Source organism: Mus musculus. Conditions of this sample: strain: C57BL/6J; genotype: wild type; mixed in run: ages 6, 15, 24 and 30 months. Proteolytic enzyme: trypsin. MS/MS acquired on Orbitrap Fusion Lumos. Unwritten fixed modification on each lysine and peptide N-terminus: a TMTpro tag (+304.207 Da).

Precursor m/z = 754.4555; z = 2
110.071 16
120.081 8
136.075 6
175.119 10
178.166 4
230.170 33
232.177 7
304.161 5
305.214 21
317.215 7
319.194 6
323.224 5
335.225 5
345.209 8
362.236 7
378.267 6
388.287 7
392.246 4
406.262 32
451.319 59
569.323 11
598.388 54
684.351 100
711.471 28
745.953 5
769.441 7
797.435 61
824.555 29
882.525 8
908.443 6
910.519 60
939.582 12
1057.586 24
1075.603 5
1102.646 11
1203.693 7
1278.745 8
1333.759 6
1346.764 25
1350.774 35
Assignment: TYDLLFK, 99%
Modifications: only the fixed ones | Molecular formula: C60[13C]14H116N10[15N]4O18 | Matched intensity: 71% | Bond coverage: 6 of 6 | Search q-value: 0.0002 | Species: Mus musculus
Annotated peaks: imm F at 120.081 | imm Y at 136.075 | intact tag at 305.214 | a1 at 378.267 | b1 at 406.262 | y1 at 451.319 | b2 at 569.323 | y2 at 598.388 | b3 at 684.351 | y3 at 711.471 | a4 at 769.441 | b4 at 797.435 | y4 at 824.555 | a5 at 882.525 | b5 at 910.519 | y5 at 939.582 | b6 at 1057.586 | y6 at 1102.646